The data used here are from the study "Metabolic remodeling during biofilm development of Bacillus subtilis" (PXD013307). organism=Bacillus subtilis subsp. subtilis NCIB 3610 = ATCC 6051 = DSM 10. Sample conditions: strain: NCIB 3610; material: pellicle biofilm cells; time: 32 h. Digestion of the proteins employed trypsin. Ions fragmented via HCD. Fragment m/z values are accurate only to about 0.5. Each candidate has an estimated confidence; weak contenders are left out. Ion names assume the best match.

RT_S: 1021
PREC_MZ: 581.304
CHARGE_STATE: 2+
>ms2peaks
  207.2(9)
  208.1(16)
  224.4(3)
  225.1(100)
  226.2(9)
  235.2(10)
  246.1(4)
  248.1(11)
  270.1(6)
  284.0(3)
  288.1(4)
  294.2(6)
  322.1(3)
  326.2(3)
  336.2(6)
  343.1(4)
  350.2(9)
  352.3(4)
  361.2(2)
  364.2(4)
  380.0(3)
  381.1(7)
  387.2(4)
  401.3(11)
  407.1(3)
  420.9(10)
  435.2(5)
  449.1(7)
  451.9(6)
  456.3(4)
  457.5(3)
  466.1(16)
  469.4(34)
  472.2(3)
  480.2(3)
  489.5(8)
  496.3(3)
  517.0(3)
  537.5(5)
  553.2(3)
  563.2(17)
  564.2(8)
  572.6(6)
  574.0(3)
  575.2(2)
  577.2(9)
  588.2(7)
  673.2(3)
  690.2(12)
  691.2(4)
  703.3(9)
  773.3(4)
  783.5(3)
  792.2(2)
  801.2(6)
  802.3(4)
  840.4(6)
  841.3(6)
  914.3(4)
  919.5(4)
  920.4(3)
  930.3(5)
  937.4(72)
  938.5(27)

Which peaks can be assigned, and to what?
248.1 -> y2 | 361.2 -> y3 | 703.3 -> y6 | 840.4 -> y7 | 420.9 -> y7^2 | 937.4 -> y8 | 469.4 -> y8^2 | 225.1 -> b2 | 322.1 -> b3 | 673.2 -> b6 | 801.2 -> b7 | 401.3 -> b7^2 | 914.3 -> b8 | 472.2 -> y4-NH3 | 919.5 -> y8-H2O | 207.2 -> b2-H2O | 294.2 -> a3 | 938.5 -> y8 M+1

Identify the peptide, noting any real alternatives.
SHPHDVQITK - firm, 99%

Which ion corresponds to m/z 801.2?
m/z 801.2: b7, the first 7 residues (SHPHDVQ), charge 1+.

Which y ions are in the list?
y2, y3, y6, y7 and y8.

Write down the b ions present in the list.
b2, b3, b6, b7 and b8.

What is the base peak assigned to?
m/z: 225.1 | Ion: b2 | Description: the first 2 residues (SH), charge 1+